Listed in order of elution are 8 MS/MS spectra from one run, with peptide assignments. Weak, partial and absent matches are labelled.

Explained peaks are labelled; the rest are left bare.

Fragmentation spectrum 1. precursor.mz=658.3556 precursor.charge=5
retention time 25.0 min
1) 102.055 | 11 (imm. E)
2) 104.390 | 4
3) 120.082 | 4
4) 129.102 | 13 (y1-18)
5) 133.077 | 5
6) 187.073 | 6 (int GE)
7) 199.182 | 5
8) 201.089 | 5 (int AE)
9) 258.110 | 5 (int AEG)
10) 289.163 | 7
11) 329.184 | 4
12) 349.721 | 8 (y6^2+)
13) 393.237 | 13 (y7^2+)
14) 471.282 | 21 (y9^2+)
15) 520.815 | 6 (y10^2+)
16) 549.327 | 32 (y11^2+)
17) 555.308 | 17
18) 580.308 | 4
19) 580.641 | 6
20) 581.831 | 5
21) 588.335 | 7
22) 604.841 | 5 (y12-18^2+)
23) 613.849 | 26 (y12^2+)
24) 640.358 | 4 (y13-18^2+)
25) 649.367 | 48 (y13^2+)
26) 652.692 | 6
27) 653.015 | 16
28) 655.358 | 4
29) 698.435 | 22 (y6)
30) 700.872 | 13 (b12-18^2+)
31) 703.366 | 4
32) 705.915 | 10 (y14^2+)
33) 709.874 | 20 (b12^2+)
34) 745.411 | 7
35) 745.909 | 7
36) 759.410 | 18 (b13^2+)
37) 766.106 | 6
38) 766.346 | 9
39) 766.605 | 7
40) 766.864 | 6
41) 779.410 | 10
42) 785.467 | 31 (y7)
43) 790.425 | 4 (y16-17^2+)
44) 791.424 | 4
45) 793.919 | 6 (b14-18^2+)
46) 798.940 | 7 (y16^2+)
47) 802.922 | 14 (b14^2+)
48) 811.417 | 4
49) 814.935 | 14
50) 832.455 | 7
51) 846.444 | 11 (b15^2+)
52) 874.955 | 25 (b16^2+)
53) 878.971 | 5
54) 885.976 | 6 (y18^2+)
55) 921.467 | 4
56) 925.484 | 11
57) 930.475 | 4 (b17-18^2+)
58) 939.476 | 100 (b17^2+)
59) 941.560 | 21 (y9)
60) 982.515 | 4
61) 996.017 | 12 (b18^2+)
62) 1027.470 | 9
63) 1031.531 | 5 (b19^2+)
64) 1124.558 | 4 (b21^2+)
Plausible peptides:
* YLERLDRNGVTTVSSGEIAEGVGVSPAQVRK, strong, 90%
Modifications: none
Formula: C140H235N43O48
Error: +4.5 ppm
Cleavages seen: 13 of 30
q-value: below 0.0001

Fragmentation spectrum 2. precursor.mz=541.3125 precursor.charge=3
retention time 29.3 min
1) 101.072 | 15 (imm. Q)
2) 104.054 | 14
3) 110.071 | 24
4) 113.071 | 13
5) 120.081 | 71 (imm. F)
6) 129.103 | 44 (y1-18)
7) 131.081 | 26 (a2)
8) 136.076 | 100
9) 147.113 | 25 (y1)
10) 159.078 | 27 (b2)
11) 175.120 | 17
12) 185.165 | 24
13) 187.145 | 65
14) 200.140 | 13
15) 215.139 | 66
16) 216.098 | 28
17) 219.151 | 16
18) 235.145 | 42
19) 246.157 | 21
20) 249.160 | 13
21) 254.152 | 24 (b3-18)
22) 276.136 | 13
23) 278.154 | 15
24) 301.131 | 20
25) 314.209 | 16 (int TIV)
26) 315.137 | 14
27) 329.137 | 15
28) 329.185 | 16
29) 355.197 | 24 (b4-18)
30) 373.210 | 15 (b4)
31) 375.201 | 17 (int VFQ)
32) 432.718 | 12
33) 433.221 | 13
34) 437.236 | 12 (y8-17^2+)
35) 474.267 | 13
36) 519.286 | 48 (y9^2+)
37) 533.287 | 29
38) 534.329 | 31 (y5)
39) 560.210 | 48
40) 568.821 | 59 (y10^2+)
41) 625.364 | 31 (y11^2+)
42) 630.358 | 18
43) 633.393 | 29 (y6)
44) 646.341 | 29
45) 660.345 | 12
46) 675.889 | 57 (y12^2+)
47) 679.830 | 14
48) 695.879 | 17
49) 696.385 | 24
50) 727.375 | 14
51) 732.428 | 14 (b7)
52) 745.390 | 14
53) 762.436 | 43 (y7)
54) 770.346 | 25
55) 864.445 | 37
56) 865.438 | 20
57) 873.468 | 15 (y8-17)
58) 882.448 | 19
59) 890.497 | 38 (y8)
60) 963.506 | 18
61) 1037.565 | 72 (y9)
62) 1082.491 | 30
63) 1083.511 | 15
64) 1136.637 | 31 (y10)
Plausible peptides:
* GTITIVFQEVGKTTK, very strong, 99%
Modifications: none
Formula: C73H124N18O23
Error: +4.3 ppm
Cleavages seen: 10 of 14
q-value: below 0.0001

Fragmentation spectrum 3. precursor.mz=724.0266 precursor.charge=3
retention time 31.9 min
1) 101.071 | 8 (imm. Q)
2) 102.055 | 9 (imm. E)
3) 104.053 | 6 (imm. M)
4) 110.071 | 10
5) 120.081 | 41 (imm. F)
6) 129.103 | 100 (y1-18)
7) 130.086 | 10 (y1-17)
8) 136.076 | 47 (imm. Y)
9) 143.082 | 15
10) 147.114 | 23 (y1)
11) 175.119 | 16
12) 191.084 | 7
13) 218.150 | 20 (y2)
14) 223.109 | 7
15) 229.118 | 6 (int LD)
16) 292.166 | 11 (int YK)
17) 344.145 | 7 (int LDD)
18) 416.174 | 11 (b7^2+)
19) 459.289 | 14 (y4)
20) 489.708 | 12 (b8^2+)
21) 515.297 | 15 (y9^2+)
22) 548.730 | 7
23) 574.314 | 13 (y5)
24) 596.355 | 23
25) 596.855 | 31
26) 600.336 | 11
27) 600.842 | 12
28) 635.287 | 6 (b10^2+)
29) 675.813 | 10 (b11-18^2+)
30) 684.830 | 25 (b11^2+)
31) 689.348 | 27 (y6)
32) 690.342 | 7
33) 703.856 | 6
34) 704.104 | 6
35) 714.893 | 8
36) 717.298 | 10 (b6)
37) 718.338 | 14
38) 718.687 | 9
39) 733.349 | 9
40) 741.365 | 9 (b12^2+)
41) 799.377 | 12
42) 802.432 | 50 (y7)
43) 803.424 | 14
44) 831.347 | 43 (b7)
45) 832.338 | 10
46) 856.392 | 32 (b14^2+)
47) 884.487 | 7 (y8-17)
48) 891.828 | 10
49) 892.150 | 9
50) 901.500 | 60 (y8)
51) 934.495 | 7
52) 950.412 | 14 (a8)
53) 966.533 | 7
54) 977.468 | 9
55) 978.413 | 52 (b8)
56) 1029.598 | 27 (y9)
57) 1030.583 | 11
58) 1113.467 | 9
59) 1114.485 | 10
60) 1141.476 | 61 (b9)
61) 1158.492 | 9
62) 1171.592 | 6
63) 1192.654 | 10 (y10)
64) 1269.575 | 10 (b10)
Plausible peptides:
* MDRENANFYKVLDDLQAK, very strong, 99%
Modifications: none
Formula: C94H148N26O31S
Error: +2.5 ppm
Cleavages seen: 11 of 17
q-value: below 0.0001

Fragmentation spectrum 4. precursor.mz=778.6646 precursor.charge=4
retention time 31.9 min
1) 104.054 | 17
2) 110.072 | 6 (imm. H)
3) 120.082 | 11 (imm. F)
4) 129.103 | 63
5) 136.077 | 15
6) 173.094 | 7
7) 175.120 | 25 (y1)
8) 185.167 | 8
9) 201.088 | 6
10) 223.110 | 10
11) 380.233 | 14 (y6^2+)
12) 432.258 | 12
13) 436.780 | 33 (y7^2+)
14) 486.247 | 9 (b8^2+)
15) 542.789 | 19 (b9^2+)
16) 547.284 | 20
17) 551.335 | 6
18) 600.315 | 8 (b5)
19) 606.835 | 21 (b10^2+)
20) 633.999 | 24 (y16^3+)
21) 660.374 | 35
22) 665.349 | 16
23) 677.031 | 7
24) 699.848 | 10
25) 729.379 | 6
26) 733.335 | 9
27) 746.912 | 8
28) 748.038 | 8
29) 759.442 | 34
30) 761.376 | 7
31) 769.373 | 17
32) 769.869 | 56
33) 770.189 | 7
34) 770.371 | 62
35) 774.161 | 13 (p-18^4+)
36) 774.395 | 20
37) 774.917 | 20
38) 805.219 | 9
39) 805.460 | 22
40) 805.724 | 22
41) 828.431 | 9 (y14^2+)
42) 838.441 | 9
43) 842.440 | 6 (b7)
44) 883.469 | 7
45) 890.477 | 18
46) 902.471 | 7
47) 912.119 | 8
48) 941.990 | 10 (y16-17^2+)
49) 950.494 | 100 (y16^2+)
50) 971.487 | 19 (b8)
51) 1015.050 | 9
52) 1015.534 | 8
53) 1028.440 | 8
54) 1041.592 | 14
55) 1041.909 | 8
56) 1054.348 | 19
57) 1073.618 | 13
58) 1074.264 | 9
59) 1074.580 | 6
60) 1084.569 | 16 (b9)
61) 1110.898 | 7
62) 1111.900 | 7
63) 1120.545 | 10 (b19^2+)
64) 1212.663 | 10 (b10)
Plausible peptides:
* ERAKDELEIKPFTSHDDLDIPAFLRR, strong, 90%
Modifications: none
Formula: C138H219N39O43
Error: +4.6 ppm
Cleavages seen: 9 of 25
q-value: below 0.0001

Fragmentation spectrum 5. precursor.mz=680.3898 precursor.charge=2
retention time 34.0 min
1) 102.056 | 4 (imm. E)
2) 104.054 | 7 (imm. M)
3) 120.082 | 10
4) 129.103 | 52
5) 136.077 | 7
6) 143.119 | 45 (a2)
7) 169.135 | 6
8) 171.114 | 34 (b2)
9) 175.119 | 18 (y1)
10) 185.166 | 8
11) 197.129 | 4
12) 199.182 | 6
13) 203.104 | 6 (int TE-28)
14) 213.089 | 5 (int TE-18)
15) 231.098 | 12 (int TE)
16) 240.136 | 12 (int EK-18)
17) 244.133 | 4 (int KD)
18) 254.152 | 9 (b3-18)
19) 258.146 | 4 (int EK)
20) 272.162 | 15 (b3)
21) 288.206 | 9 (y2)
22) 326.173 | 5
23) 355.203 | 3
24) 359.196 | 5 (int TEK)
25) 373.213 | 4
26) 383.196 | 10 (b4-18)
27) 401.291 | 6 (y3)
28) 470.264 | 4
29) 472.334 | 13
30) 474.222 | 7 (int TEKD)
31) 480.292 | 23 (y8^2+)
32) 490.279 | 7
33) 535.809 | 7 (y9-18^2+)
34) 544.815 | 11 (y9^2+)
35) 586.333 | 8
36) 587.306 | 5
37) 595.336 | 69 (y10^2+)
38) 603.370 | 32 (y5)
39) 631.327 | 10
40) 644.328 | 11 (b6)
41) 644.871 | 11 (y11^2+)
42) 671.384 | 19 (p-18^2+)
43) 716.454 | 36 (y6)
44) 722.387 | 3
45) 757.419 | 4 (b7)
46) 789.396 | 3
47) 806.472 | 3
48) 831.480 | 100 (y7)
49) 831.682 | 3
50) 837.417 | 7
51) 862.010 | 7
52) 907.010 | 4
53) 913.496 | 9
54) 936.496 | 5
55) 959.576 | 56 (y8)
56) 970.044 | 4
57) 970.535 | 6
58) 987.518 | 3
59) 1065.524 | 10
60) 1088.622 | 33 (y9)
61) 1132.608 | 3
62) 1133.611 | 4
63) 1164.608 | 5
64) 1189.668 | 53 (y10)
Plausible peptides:
* AVTEKDIMAILR, very strong, 99%
Modifications: none
Formula: C59H106N16O18S
Error: +4.3 ppm
Cleavages seen: 10 of 11
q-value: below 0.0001

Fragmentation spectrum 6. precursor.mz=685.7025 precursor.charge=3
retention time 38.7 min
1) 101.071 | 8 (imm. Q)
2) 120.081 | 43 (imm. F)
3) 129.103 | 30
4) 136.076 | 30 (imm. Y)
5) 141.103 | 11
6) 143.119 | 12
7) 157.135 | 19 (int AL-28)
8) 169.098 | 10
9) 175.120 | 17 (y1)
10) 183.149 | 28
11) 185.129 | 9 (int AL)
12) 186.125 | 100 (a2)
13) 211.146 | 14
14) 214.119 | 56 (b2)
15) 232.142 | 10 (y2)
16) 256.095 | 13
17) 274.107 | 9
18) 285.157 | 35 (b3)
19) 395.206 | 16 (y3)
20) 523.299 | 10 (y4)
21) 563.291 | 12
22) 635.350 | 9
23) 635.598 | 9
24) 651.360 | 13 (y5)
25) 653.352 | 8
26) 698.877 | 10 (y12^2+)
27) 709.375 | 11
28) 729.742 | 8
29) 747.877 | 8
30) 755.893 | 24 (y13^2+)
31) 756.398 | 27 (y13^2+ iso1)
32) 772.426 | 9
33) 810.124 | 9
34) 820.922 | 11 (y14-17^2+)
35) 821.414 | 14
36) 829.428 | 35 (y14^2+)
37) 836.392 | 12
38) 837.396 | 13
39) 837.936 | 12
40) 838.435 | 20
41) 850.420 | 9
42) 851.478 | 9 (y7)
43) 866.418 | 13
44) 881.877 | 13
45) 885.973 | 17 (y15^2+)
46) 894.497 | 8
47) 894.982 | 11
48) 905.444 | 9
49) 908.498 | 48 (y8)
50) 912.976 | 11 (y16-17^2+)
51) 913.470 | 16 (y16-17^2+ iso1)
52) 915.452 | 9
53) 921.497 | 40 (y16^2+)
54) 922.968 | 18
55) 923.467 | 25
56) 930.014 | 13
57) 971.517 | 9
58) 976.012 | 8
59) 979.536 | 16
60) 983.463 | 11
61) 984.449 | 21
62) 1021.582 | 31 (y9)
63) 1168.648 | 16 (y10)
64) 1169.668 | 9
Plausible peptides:
* NVALFNNNFLGSIQKYGR, very strong, 99%
Modifications: none
Formula: C93H143N27O26
Error: +7.7 ppm
Cleavages seen: 14 of 17
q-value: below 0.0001

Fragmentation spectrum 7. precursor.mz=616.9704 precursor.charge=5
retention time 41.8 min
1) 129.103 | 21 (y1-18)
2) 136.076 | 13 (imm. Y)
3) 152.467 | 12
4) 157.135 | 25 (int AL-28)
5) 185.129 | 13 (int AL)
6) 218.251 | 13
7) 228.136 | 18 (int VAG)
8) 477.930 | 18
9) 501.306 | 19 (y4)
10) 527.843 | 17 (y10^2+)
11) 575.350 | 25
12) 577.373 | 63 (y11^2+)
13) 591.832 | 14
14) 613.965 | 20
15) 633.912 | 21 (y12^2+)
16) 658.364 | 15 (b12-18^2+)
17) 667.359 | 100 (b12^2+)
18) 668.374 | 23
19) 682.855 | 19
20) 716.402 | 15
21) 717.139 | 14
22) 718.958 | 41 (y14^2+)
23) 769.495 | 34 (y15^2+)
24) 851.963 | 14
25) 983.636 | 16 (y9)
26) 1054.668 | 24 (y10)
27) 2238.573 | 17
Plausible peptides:
* RSLLDKALYASDPLTGLIVAGALIKPEKK, strong, 90%
Modifications: none
Formula: C141H242N36O40
Error: +4.8 ppm
Cleavages seen: 8 of 28
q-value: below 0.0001

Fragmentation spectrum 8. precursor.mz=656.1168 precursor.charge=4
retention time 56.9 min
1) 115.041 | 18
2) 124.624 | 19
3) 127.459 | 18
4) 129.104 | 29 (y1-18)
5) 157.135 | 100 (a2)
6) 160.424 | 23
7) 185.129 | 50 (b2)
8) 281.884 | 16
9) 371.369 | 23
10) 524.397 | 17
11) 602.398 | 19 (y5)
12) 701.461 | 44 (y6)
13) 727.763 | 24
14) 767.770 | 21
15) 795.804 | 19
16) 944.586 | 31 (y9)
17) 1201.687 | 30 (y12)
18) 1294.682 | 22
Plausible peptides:
* ALEEPLRQIANNAGAEGSVVVEKVK, weak, 60%

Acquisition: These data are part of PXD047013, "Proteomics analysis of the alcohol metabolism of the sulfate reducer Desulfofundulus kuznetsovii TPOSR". The specimen is from Desulfofundulus sp. TPOSR. Cell pellets sonicated in Tris-HCl, reduced (DTT), denatured (urea), alkylated (acrylamide), protein aggregation capture on magnetic beads, trypsin digestion, C8 cleanup; nanoLC C18 50 min gradient, Orbitrap Exploris 480 MS/MS, label-free quantification. Digestion of the proteins employed trypsin. Spectra from Orbitrap Exploris 480, fragmentation method HCD.